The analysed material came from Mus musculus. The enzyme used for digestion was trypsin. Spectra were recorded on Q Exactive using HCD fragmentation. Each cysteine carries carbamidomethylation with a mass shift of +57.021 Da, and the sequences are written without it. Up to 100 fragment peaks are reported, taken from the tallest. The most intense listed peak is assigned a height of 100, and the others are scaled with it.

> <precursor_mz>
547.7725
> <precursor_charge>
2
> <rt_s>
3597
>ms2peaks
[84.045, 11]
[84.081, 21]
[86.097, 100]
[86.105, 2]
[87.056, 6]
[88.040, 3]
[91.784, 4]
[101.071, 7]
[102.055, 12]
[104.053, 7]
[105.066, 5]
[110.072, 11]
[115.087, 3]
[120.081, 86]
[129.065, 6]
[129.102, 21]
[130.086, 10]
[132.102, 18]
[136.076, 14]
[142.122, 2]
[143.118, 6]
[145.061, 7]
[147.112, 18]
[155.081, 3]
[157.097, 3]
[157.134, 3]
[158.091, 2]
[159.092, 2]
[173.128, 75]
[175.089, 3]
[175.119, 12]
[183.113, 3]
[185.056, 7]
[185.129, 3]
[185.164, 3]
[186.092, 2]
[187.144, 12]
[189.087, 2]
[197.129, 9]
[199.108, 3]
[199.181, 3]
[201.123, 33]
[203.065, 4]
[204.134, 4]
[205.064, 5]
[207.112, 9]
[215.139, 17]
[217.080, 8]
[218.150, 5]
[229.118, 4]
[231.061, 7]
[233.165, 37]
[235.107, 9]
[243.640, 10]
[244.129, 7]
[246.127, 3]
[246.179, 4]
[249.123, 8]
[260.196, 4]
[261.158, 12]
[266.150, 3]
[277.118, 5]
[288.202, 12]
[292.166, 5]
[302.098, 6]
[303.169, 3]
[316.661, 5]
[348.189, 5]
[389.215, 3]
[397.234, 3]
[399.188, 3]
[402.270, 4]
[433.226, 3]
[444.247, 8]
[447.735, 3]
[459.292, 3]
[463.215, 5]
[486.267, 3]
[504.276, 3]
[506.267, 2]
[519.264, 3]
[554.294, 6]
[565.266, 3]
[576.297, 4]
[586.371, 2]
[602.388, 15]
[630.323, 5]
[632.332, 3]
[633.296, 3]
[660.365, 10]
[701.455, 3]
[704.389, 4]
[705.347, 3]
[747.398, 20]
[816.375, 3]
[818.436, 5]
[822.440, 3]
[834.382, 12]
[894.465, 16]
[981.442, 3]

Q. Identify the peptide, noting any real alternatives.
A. LFEELDSNK, near certain, 99%

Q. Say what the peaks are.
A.
| m/z | ion |
|---|---|
| 86.097 | imm(L/I) |
| 120.081 | imm(F) |
| 233.165 | a2 |
| 84.081 | imm(K-NH3) |
| 129.102 | y1-H2O |
| 147.112 | y1 |
| 261.158 | b2 |
| 102.055 | imm(E) |
| 834.382 | b7 |
| 84.045 | imm(E-H2O) |
| 130.086 | y1-NH3 |
| 244.129 | y2-NH3 |
| 87.056 | imm(N) |
| 348.189 | y3 |
| 463.215 | y4 |
| 576.297 | y5 |
| 88.040 | imm(D) |
| 705.347 | y6 |
| 632.332 | b5 |
| 981.442 | y8 |
| 816.375 | b7-H2O |

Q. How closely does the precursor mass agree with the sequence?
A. We calculate m/z 547.7719, so the error is +1.2 ppm.

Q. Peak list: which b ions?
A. b2, b5 and b7.